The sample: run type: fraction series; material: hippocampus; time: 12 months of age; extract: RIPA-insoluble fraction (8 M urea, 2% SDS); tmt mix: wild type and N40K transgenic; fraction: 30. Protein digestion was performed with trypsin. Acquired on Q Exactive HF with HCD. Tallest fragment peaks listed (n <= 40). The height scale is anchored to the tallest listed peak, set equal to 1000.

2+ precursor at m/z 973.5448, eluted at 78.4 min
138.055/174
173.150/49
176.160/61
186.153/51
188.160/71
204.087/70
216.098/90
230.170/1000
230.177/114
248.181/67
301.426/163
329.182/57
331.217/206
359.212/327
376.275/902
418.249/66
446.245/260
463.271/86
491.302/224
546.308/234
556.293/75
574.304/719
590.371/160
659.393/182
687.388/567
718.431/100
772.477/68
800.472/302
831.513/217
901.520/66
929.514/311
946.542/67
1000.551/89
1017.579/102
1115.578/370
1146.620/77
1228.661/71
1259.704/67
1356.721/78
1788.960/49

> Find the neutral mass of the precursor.
1945.075 Da, found by subtracting 1.00728 from the m/z and multiplying the difference by 2.

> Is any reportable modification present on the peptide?
Yes (a TMT 6/10/11-plex tag on the N-terminus and a TMT 6/10/11-plex tag on K13).

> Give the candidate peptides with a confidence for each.
[+229.1629]-ESQLLEADLQVDK[+229.1629] (0.99)

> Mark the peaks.
internal SQ 216.098
intact tag 230.170
internal SQL 329.182
a1 331.217
b1 359.212
y1 376.275
a2 418.249
b2 446.245
y2 491.302
a3 546.308
b3-18 556.293
b3 574.304
y3 590.371
a4 659.393
b4 687.388
y4 718.431
a5 772.477
b5 800.472
y5 831.513
a6 901.520
b6 929.514
y6 946.542
b7 1000.551
y7 1017.579
b8 1115.578
y8 1146.620
b9 1228.661
y9 1259.704
b10 1356.721